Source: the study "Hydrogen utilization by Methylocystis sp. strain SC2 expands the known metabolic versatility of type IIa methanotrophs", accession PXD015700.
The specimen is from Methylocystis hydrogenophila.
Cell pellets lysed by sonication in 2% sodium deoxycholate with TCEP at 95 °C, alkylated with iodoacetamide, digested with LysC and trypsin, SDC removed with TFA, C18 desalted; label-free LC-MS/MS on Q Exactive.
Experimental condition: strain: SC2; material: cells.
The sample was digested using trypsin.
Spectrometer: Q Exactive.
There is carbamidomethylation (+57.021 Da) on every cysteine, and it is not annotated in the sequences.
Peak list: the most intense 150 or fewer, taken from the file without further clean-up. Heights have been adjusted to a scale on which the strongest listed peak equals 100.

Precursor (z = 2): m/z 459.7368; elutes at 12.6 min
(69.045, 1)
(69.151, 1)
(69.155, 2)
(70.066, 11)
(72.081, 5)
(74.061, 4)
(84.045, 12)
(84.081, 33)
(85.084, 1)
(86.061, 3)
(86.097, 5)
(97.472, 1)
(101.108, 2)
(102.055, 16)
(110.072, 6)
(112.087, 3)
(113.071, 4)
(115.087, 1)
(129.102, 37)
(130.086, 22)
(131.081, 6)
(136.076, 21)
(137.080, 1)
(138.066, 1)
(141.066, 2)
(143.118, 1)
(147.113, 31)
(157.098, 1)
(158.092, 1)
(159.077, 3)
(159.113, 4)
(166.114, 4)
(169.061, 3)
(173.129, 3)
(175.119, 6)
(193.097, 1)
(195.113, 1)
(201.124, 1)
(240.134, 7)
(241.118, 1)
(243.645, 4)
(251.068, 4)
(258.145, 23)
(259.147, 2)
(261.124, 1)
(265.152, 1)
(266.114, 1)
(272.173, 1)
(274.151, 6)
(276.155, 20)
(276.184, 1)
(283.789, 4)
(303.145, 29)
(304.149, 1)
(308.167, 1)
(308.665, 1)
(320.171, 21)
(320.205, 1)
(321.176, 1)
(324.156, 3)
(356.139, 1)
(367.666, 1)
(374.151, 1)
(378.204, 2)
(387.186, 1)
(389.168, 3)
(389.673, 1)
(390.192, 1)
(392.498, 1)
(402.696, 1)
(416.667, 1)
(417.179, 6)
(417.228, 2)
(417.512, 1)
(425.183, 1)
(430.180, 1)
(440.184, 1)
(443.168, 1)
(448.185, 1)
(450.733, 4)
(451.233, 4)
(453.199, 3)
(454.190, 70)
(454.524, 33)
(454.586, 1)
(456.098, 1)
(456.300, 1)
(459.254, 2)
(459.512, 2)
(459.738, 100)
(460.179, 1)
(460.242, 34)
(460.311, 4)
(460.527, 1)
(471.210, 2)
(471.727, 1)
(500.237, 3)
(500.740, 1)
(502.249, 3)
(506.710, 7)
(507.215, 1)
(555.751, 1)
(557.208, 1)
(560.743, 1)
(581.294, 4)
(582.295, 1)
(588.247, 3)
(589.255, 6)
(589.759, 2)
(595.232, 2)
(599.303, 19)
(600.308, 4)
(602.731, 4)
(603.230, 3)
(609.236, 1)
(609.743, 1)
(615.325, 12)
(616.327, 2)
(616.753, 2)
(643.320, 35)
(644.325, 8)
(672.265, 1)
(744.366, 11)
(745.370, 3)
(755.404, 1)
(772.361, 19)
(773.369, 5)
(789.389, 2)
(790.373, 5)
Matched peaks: 147.113 (y1+ +K), 276.155 (y2+ +E), 502.249 (y4+ +PE), 599.303 (y5+ +P), 755.404 (y6+ +R), 378.204 (y6++), 320.171 (b2+ +YR), 417.228 (b3+ +P), 643.320 (b5+ +PE), 772.361 (b6+ +E), 129.102 (y1-H2O+), 130.086 (y1-NH3+), 258.145 (y2-H2O+), 387.186 (y3-H2O+), 581.294 (y5-H2O+), 303.145 (b2-NH3+), 615.325 (a5+), 744.366 (a6+), 450.733 (precursor-H2O++), 459.738 (precursor++), 324.156 (PPE internal), 453.199 (PPEE internal), 70.066 (immonium P), 84.045 (immonium E-H2O), 84.081 (immonium K-NH3), 101.108 (immonium K), 102.055 (immonium E), 112.087 (immonium R-NH3), 136.076 (immonium Y), 85.084 (immonium K-NH3 13C), 137.080 (immonium Y 13C), 259.147 (y2-H2O+ 13C), 304.149 (b2-NH3+ 13C), 321.176 (b2+ 13C), 451.233 (precursor-H2O++ 13C), 460.242 (precursor++ 13C), 582.295 (y5-H2O+ 13C), 600.308 (y5+ 13C), 616.327 (a5+ 13C), 644.325 (b5+ 13C), 745.370 (a6+ 13C), 773.369 (b6+ 13C)
Best hit: YRPPEEK
Certainty: firm
Runners-up: nothing close
Elemental formula: C41H63N11O13
Mass error: -1.8 ppm
Intensity explained: 66%